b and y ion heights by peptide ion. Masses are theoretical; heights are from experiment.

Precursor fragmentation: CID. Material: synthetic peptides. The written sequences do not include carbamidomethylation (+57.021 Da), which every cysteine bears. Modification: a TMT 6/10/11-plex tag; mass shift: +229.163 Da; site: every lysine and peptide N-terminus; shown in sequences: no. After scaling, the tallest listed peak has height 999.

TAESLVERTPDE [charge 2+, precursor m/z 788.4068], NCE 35
331.218 41 b1
360.140 82 y3
402.255 27 b2
461.188 55 y4
523.262 14 y9(2+)
531.298 96 b3
558.317 110 b8(2+)
608.840 68 b9(2+)
617.289 110 y5
618.330 82 b4
623.302 27 y11(2+)
657.367 96 b10(2+)
714.880 999 b11(2+)
731.414 123 b5
746.332 82 y6
830.482 55 b6
845.400 41 y7
958.484 27 y8
959.525 110 b7
1045.516 68 y9
1115.626 14 b8
1174.559 27 y10
1216.673 27 b9
1245.596 41 y11

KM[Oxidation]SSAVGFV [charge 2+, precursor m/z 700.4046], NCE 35
265.155 20 y2
421.245 10 y4
454.767 40 b4(2+)
490.286 350 b5(2+)
539.820 689 b6(2+)
568.331 579 b7(2+)
587.428 30 b1
641.865 999 b8(2+)
908.528 10 b4
979.565 50 b5
1078.633 30 b6
1135.655 20 b7

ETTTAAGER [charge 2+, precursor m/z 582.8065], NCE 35
175.119 150 y1
302.656 20 y6(2+)
304.162 20 y2
359.213 240 b1
361.183 30 y3
403.704 10 y8(2+)
432.220 60 y4
460.260 140 b2
503.257 120 y5
561.308 999 b3
604.305 80 y6
662.356 210 b4
705.353 200 y7
733.393 420 b5
804.430 509 b6
806.400 579 y8
861.452 250 b7
990.494 589 b8

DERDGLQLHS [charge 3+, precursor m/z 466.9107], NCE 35
243.109 70 y2
315.674 30 b3(2+)
345.197 999 b1
356.193 20 y3
373.188 130 b4(2+)
385.196 10 y7(2+)
401.698 20 b5(2+)
474.240 30 b2
484.251 30 y4
522.270 320 b7(2+)
527.767 559 y9(2+)
578.812 869 b8(2+)
647.341 140 b9(2+)
654.357 30 y6